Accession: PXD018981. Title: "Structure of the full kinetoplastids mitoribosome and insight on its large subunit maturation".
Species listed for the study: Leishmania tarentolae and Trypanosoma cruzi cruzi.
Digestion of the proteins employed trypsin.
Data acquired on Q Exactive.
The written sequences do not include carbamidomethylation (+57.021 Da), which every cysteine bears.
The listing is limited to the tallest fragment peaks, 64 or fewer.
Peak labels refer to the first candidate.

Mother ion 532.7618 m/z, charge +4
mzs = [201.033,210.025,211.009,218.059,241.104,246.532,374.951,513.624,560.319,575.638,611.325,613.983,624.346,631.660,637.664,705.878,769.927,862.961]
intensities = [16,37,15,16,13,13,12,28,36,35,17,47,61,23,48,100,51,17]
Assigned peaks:
560.319: y9++
624.346: y10++
705.878: y11++
769.927: y12++
513.624: y12+++
862.961: y14++
575.638: y14+++
613.983: y15+++
637.664: y16+++
218.059: b2
Sequence: GCADGEKYQFTALLRENR [90%]
Mass error: +0.6 ppm; Backbone bonds with an ion: 7 of 17; Order not fixed by the main ion series: G1-C2, G5-E6, F10-R18